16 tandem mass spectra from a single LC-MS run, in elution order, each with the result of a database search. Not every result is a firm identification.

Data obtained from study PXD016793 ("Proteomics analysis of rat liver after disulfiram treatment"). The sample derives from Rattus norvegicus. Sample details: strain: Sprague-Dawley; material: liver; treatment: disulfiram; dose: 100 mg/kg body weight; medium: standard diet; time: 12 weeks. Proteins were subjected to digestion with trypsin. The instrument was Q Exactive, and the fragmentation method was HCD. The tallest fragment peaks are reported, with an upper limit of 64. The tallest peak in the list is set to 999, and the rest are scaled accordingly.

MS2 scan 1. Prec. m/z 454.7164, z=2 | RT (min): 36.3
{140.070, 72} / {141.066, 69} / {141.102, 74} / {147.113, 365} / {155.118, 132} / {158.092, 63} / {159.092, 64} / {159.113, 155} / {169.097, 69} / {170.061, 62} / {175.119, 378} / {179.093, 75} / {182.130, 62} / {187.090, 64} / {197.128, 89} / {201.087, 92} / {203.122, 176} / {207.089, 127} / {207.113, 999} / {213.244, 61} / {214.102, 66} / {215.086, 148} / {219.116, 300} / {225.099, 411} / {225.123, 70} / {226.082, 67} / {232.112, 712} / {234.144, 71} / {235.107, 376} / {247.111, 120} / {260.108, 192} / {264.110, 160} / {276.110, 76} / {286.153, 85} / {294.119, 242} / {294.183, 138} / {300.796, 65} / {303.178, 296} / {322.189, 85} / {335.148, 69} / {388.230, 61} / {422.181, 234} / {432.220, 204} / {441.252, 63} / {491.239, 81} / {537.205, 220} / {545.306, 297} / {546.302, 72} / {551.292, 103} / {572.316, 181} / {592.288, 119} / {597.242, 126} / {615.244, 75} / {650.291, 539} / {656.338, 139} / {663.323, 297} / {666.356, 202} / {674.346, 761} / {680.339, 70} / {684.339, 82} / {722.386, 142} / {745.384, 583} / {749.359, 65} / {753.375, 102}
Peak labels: 147.113: y1 +K, 294.183: y2 +F, 441.252: y3 +F, 684.339: y6 +S[-18.0106]SS, 225.099: b2 +SH, 294.119: b3 +S[-18.0106], 207.089: b2-H2O, 276.110: b3-H2O, 597.242: b6-H2O
What it could be:
1. SHS[-18.0106]SSFFK (less likely)
2. S[-18.0106]HSSSFFK (less likely)
The peaks do not settle the modification site.

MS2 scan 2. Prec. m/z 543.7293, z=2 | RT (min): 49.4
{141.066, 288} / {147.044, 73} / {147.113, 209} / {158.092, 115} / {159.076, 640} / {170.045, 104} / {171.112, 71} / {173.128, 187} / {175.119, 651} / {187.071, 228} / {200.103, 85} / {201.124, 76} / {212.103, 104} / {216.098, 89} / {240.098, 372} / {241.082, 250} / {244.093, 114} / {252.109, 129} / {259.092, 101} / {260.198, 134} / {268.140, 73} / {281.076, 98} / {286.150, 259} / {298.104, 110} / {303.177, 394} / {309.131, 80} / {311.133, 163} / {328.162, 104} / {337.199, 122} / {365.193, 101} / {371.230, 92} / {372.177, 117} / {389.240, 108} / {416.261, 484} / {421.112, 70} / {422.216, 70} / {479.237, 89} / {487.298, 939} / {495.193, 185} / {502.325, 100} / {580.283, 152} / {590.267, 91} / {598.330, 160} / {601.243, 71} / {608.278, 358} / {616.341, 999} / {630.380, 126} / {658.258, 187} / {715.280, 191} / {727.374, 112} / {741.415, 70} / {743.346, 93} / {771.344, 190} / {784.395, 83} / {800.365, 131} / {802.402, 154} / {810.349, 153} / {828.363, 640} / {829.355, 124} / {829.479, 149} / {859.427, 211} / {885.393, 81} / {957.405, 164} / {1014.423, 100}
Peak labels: 175.119: y1 +R, 771.344: y6, 828.363: y7 +G, 957.405: y8 +E, 259.092: b2 +EE, 158.092: y1-NH3, 810.349: y7-H2O, 241.082: b2-H2O, 298.104: b3-H2O
What it could be:
1. EEGGAYW[+31.9898]SR (more likely than not)

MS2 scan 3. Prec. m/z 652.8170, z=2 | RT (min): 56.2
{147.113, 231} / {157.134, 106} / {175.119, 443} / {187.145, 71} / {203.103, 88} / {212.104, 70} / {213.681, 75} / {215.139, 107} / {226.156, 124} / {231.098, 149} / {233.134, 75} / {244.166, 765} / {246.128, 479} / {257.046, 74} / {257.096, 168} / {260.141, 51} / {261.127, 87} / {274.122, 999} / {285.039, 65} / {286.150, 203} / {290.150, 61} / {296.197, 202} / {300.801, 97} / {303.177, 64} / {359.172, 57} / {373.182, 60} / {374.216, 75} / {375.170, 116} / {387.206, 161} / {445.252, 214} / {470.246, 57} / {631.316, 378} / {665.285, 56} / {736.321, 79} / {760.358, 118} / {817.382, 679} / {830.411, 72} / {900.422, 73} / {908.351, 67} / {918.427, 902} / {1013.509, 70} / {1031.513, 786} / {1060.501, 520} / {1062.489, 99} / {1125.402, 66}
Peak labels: 175.119: y1 +R, 303.177: y2 +Q, 374.216: y3 +A, 445.252: y4 +A, 631.316: y6 +GE, 760.358: y7 +Q[+0.9840], 817.382: y8 +G, 918.427: y9 +T, 1031.513: y10 +L, 274.122: b2 +LC[+57.0215], 387.206: b3 +L, 286.150: y2-NH3, 900.422: y9-H2O, 1013.509: y10-H2O, 470.246: b4-H2O, 246.128: a2, 187.145: LT-CO internal, 215.139: LT internal, 375.170: C[+57.0215]LT internal
What it could be:
1. LC[+57.0215]LTGQ[+0.9840]GEAAQR (almost certain)

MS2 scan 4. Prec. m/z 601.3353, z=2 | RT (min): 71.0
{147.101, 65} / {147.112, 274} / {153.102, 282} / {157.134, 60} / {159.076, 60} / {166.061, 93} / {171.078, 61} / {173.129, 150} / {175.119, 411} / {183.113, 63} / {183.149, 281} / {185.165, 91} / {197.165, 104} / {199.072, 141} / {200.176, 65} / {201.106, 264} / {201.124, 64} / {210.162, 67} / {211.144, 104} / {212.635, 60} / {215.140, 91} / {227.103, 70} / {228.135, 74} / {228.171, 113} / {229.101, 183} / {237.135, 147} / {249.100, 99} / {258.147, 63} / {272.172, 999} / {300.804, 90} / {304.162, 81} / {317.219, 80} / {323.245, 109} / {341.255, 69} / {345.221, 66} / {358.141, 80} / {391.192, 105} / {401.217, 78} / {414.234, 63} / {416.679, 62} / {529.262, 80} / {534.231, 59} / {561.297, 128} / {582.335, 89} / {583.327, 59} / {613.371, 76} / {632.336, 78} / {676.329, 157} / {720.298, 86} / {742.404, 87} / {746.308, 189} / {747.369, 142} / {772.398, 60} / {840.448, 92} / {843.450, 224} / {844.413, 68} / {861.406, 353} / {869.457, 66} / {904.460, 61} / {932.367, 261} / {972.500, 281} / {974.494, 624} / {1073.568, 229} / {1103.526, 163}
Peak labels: 147.112: y1 +K, 317.219: y3 +GL, 414.234: y4 +D[-18.0106], 529.262: y5 +D, 676.329: y6 +F, 747.369: y7 +A, 861.406: y8 +N, 974.494: y9 +I, 1073.568: y10 +V, 228.171: b2 +KV, 341.255: b3 +I, 210.162: b2-H2O, 211.144: b2-NH3, 323.245: b3-H2O, 200.176: a2
What it could be:
1. KVINAFDD[-18.0106]GLK (more likely than not)
2. KVINAFD[-18.0106]DGLK (less likely)
The peaks do not settle the modification site.

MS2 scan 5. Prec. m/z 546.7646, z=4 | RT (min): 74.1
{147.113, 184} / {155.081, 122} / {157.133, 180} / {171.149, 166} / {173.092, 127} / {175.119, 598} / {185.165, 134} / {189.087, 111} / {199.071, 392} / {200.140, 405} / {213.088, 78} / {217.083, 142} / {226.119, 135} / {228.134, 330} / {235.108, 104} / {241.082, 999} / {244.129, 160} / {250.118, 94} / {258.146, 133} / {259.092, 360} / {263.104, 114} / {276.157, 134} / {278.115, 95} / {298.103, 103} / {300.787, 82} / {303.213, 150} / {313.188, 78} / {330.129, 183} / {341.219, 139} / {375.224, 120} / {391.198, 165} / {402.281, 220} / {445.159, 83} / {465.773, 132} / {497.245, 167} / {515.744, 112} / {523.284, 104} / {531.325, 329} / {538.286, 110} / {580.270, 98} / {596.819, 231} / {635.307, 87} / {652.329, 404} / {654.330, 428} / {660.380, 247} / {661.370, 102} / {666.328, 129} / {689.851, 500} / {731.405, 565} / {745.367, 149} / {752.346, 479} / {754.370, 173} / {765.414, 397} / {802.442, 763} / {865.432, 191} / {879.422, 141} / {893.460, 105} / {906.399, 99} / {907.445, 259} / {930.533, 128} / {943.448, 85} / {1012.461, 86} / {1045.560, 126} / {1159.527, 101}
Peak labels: 147.113: y1 +K, 276.157: y2 +E, 375.224: y3 +V, 538.286: y4 +Y, 652.329: y5 +N, 765.414: y6 +I, 943.448: b8, 515.744: b9++ +S, 1159.527: b10 +E, 580.270: b10++, 258.146: y2-H2O, 635.307: y5-NH3, 1012.461: b9-H2O
What it could be:
1. KLRGEDDESEC[+57.0215]VINYVEK at M+1 (almost certain)

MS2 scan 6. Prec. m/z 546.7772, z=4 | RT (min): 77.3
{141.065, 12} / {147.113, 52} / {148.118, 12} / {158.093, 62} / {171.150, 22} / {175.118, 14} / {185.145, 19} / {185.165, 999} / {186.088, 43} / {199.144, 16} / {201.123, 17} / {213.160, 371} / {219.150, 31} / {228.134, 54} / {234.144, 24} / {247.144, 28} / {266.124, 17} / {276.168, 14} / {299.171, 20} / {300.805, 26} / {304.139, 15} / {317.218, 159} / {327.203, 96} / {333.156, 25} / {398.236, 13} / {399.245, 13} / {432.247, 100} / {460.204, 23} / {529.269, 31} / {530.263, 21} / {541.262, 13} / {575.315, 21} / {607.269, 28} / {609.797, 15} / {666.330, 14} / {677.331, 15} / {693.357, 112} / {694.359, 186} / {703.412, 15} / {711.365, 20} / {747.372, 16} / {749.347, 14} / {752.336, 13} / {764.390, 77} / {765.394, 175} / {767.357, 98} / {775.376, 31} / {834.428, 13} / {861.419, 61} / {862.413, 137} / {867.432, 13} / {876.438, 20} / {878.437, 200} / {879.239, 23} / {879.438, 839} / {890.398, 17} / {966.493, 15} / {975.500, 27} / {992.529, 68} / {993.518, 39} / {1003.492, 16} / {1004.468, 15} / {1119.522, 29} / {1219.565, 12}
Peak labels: 147.113: y1 +K, 234.144: y2 +S, 575.315: y5 +NLN, 703.412: y6 +K, 1119.522: y10, 609.797: y11++ +V, 266.124: b2 +AH[+57.0215], 460.204: b4 +GH, 607.269: b5 +F, 304.139: b5++, 867.432: b7 +LF, 966.493: b8 +V, 862.413: b15++, 148.118: y1 isotope
What it could be:
1. AH[+57.0215]GHFLFVVGEDDKNLNSK (less likely)
2. AHGH[+57.0215]FLFVVGEDDKNLNSK (less likely)
3. [+57.0215]-AHGHFLFVVGEDDKNLNSK (less likely)
The peaks do not settle the modification site.

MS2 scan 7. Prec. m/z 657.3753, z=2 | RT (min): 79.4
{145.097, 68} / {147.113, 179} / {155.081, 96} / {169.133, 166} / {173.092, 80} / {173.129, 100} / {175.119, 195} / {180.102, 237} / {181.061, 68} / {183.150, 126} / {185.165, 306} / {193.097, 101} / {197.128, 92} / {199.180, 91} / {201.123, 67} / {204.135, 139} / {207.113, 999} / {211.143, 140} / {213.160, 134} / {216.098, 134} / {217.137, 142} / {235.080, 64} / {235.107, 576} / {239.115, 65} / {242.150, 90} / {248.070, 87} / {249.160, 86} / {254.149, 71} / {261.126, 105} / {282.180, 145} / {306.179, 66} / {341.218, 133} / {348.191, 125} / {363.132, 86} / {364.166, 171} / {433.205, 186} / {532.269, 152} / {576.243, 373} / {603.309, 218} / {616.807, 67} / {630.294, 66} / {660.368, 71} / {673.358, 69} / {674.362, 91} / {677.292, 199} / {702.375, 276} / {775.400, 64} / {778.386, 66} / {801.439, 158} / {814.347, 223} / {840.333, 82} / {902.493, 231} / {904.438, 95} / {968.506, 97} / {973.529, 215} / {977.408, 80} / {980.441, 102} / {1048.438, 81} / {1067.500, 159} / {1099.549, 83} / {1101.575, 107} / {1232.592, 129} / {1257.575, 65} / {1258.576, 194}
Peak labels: 147.113: y1 +K, 204.135: y2 +G, 433.205: y5 +GS[+27.9949]G, 532.269: y6 +V, 603.309: y7 +A, 702.375: y8 +V, 801.439: y9 +V, 902.493: y10 +T, 973.529: y11 +A, 1101.575: y12 +Q, 213.160: b2 +VL, 341.218: b3 +Q, 185.165: a2
What it could be:
1. VLQATVVAVGS[+27.9949]GGK (more likely than not)

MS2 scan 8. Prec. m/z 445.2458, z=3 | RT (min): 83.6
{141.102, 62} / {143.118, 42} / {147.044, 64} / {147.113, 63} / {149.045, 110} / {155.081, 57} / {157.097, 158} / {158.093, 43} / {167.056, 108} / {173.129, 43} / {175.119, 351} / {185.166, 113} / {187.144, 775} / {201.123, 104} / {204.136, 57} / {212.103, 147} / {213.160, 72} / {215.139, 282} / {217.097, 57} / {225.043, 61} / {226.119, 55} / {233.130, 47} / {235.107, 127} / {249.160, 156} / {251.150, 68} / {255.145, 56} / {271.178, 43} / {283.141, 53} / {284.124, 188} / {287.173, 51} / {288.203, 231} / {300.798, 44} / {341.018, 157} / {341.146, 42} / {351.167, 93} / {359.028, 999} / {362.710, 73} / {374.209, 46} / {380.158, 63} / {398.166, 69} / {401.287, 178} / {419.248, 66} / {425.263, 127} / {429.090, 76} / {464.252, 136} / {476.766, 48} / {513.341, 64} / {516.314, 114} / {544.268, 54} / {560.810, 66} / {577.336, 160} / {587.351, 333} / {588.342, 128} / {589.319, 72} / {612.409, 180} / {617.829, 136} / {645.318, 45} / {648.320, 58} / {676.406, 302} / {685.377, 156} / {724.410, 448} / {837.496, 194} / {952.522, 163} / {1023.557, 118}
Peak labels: 175.119: y1 +R, 288.203: y2 +L, 401.287: y3 +L, 516.314: y4 +D, 587.351: y5 +A, 724.410: y6 +H, 362.710: y6++, 837.496: y7 +L, 419.248: y7++, 952.522: y8 +D, 476.766: y8++, 1023.557: y9 +A, 560.810: y10++ +P, 374.209: y10+++, 589.319: y11++ +G, 617.829: y12++ +G, 157.097: b2 +VG, 158.093: y1-NH3, 271.178: y2-NH3, 212.103: GGP internal, 226.119: GPA internal, 283.141: GGPA internal, 284.124: PAD internal, 341.146: GPAD internal
What it could be:
1. VGGPADLHADLLR (almost certain)

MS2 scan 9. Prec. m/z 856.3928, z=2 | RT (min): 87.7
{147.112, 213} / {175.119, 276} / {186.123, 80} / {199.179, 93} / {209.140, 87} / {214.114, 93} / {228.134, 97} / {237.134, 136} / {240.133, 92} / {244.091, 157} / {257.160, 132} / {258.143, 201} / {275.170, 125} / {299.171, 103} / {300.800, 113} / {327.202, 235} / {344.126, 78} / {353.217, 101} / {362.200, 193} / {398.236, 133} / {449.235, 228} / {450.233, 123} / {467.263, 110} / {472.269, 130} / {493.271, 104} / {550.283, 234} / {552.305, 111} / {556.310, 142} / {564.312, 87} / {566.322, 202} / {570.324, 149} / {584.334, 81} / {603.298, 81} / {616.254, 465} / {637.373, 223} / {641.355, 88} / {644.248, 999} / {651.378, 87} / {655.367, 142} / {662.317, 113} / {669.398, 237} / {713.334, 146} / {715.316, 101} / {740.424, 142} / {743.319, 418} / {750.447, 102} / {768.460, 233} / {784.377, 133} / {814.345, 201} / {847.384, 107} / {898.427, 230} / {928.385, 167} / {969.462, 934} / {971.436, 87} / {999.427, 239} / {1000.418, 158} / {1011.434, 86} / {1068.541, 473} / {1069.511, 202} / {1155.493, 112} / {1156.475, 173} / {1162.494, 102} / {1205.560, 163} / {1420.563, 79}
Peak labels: 147.112: y1 +K, 275.170: y2 +Q, 362.200: y3 +S, 449.235: y4 +S, 550.283: y5 +T, 713.334: y6 +Y, 784.377: y7 +A, 898.427: y8 +N, 969.462: y9 +A, 1068.541: y10 +V, 603.298: y11++ +H, 344.126: b3 +C[+39.9949]LS, 644.248: b5 +YH, 743.319: b6 +V, 814.345: b7 +A, 928.385: b8 +N, 999.427: b9 +A, 1162.494: b10 +Y, 257.160: y2-H2O, 258.143: y2-NH3, 1420.563: b13-NH3, 616.254: a5, 715.316: a6, 971.436: a9, 847.384: p-H2O++, 209.140: HV-CO internal, 237.134: HV internal
What it could be:
1. C[+39.9949]LSYHVANAYTSSQK (more likely than not)

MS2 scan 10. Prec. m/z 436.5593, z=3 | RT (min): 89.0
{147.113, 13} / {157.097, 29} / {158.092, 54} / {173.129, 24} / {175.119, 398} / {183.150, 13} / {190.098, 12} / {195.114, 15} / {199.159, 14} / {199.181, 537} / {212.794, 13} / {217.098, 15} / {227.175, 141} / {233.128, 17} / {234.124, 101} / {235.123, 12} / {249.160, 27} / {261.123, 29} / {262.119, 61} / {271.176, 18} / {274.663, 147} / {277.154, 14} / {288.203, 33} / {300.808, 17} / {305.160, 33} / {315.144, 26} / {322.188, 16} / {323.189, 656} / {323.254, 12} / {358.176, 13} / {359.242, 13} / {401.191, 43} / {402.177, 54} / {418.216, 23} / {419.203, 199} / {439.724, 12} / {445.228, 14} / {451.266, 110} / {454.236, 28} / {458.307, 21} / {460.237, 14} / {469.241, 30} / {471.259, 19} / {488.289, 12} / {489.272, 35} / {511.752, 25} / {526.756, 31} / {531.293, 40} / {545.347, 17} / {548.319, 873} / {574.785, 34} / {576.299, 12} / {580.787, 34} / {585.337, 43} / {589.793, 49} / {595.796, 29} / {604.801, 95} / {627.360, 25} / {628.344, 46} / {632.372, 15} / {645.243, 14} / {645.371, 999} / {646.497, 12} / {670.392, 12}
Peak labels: 175.119: y1 +R, 288.203: y2 +L, 359.242: y3 +A, 458.307: y4 +V, 632.372: y6 +SS, 526.756: y10++, 604.801: y12++ +GV, 157.097: b2 +VG, 158.092: y1-NH3, 271.176: y2-NH3, 595.796: y12-H2O++
What it could be:
1. VGVDAPVSSVALR with a calcium ion in place of two protons (+37.947 Da); the site is not settled (about even)

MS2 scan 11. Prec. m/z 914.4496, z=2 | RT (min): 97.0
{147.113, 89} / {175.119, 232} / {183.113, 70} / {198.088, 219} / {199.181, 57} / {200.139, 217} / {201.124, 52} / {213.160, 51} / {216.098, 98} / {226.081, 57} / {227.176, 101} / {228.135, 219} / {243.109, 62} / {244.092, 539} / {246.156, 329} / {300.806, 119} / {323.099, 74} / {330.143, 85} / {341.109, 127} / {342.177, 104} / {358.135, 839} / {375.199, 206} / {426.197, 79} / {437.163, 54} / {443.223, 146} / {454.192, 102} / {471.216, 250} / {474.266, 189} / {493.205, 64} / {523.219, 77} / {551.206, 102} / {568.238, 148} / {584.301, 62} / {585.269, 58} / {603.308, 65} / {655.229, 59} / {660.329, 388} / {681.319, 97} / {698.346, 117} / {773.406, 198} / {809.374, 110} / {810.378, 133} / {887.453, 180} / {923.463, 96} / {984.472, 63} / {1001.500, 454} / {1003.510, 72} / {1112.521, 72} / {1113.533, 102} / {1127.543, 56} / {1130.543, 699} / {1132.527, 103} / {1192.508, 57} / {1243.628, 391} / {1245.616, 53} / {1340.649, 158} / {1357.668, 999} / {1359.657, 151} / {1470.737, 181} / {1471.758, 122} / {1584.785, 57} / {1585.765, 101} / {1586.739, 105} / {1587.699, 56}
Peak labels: 175.119: y1 +R, 246.156: y2 +A, 375.199: y3 +E, 474.266: y4 +V, 603.308: y5 +E, 660.329: y6 +G, 773.406: y7 +L, 887.453: y8 +N, 1001.500: y9 +N, 1130.543: y10 +E, 1243.628: y11 +L, 1357.668: y12 +N, 1470.737: y13 +I, 1584.785: y14 +N, 244.092: b2 +N[+0.9840]Q, 358.135: b3 +N, 471.216: b4 +I, 585.269: b5 +N, 698.346: b6 +L, 984.472: y9-NH3, 1112.521: y10-H2O, 1340.649: y12-NH3, 226.081: b2-H2O, 341.109: b3-NH3, 454.192: b4-NH3, 568.238: b5-NH3, 681.319: b6-NH3, 809.374: b7-H2O, 216.098: a2, 330.143: a3, 443.223: a4, 200.139: NI-CO internal, 228.135: NI internal, 243.109: QN internal, 342.177: NIN internal
What it could be:
1. N[+0.9840]QNINLENNLGEVEAR (about even)
2. NQ[+0.9840]NINLENNLGEVEAR (less likely)
3. NQN[+0.9840]INLENNLGEVEAR (less likely)
The peaks do not settle the modification site.

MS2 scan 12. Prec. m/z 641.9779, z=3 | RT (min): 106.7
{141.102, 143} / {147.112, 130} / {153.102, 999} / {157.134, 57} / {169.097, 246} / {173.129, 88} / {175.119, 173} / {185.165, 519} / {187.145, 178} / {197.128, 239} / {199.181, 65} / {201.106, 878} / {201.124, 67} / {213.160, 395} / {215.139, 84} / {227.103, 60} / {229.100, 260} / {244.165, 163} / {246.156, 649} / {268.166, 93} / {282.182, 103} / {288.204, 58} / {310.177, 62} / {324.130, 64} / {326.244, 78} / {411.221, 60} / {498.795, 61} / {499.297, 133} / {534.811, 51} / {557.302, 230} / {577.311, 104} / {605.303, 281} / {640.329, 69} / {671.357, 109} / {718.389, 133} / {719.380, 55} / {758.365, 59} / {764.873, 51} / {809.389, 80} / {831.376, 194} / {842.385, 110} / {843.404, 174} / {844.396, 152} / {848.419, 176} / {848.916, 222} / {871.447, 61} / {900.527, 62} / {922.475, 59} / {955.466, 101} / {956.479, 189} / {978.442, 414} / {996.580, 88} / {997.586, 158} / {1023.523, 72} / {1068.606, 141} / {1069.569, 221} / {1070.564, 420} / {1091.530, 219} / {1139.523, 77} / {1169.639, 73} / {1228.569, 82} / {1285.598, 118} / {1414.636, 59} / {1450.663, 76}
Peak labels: 175.119: y1 +R, 246.156: y2 +A, 557.302: y5 +PVD, 831.376: y7 +C[+57.0215]N, 978.442: y8 +F, 1091.530: y9 +I, 1285.598: y11 +GH, 1414.636: y12 +E, 848.419: y15++ +PAL, 229.100: b2 +PM, 201.106: a2, 282.182: PAL internal, 324.130: EGH internal, 411.221: PALE internal, 605.303: PALEGH internal, 848.916: y15++ isotope
What it could be:
1. PMPALEGHIFC[+57.0215]NPVDAR (almost certain)

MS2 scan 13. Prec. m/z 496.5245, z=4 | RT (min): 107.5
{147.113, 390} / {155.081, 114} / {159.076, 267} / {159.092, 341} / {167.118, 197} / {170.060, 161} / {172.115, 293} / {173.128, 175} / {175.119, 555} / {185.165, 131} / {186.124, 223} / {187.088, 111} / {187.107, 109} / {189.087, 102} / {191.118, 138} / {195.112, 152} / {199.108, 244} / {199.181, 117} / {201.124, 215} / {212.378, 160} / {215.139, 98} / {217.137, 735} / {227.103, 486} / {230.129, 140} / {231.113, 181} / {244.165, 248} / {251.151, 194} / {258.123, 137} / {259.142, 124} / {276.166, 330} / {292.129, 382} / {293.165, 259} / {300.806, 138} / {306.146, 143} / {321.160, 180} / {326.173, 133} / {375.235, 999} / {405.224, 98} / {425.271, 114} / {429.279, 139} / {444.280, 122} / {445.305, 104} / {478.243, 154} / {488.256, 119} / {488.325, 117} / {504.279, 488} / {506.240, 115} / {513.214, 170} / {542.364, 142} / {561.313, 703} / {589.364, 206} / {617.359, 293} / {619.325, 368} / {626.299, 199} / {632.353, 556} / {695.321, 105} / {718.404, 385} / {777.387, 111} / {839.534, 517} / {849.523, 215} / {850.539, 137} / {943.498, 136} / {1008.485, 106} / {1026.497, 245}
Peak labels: none made
What it could be: no reliable match

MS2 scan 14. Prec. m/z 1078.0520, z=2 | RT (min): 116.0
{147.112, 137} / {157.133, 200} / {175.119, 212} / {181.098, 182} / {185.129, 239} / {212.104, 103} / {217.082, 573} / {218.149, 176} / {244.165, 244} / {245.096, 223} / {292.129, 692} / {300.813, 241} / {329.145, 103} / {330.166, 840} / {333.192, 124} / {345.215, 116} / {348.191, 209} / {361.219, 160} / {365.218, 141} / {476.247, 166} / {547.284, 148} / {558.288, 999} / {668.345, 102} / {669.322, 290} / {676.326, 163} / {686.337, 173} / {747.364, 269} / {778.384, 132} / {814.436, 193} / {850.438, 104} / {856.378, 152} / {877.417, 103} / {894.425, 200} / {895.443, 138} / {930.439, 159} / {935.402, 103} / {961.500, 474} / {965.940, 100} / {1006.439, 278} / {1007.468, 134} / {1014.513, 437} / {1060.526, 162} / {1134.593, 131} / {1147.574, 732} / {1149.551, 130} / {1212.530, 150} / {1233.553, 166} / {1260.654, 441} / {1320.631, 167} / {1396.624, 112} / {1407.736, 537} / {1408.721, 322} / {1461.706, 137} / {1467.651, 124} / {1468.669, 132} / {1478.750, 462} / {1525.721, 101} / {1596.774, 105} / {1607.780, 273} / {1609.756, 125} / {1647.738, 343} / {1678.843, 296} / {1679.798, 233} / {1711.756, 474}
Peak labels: 147.112: y1 +K, 218.149: y2 +A, 558.288: y5 +PNE, 686.337: y6 +Q, 814.436: y7 +K, 961.500: y8 +F, 1147.574: y10 +AD, 1260.654: y11 +I, 1407.736: y12 +F, 1478.750: y13 +A, 1607.780: y14 +E, 1678.843: y15 +A, 185.129: b2 +AL, 348.191: b3 +Y, 476.247: b4 +Q, 547.284: b5 +A, 676.326: b6 +E, 747.364: b7 +A, 894.425: b8 +F, 1596.774: b14, 330.166: y3-NH3, 668.345: y6-H2O, 669.322: y6-NH3, 1461.706: y13-NH3, 877.417: b8-NH3, 1060.526: b10-H2O, 895.443: b16-H2O++, 157.133: a2, 292.129: YQ internal, 329.145: QAE internal
What it could be:
1. ALYQAEAFIADFKQPNEAK at M+1 (almost certain)

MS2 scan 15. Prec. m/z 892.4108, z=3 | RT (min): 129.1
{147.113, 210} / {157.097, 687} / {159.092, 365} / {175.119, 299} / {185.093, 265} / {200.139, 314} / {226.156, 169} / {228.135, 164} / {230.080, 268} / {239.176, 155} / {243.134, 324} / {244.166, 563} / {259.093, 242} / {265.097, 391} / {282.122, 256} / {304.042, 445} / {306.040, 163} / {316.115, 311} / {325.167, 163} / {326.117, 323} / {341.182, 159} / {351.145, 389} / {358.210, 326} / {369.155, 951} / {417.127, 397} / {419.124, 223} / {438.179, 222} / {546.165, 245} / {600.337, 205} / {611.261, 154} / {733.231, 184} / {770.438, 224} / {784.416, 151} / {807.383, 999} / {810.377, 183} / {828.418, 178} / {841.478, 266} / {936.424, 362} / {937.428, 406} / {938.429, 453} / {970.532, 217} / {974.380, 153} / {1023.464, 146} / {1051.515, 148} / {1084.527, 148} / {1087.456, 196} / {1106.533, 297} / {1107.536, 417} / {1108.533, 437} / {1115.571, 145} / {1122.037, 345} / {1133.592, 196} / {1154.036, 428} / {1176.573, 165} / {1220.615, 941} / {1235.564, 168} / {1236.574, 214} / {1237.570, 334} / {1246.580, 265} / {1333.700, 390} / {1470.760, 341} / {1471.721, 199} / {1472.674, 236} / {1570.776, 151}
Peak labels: 147.113: y1 +K, 784.416: y6, 1115.571: y9 +SMI, 1570.776: y13, 228.135: b2 +NL, 200.139: a2
What it could be:
1. NLQDN[+0.9840]FQEDPVQMSMIIHNC[+57.0215]LK (less likely)
2. NLQDNFQ[+0.9840]EDPVQMSMIIHNC[+57.0215]LK (less likely)
3. NLQ[+0.9840]DNFQEDPVQMSMIIHNC[+57.0215]LK (less likely)

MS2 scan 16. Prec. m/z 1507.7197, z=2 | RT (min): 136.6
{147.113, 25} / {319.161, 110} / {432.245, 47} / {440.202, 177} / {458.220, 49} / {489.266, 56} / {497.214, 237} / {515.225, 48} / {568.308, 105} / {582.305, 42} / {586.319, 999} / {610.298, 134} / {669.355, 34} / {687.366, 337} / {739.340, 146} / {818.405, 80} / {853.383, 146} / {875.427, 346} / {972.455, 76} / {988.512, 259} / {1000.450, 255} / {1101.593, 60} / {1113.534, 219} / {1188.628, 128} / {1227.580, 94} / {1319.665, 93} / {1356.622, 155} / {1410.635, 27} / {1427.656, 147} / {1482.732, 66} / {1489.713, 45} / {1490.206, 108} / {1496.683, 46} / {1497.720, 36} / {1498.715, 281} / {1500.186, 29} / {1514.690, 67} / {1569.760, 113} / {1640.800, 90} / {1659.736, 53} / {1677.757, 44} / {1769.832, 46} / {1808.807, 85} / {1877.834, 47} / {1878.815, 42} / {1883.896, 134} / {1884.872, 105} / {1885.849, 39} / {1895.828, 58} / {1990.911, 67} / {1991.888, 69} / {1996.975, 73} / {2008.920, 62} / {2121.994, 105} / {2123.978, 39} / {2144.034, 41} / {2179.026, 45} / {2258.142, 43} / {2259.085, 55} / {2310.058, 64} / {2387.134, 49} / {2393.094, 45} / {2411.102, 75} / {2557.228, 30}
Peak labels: 147.113: y1 +K, 319.161: y3 +GD, 432.245: y4 +L, 489.266: y5 +G, 586.319: y6 +P, 687.366: y7 +T, 818.405: y8 +M, 875.427: y9 +G, 988.512: y10 +L, 1101.593: y11 +I, 1188.628: y12 +S, 1319.665: y13 +M, 1482.732: y14 +Y, 1569.760: y15 +S, 1640.800: y16 +A, 1769.832: y17 +E, 1883.896: y18 +N, 1996.975: y19 +I, 2144.034: y20 +F, 2387.134: y22 +EN, 2557.228: y24 +GI, 568.308: y6-H2O, 669.355: y7-H2O, 853.383: b8-NH3, 1000.450: b9-NH3, 1113.534: b10-NH3, 1227.580: b11-NH3, 1356.622: b12-NH3, 1427.656: b13-NH3, 1514.690: b14-NH3, 1677.757: b15-NH3, 1808.807: b16-NH3, 1895.828: b17-NH3, 2008.920: b18-NH3, 2121.994: b19-NH3, 2179.026: b20-NH3, 2310.058: b21-NH3, 2411.102: b22-NH3, 1498.715: p-NH3++
What it could be:
1. GVFH[+15.9949]GIENFINEASYMSILGMTPGLGDK at M+1 (almost certain)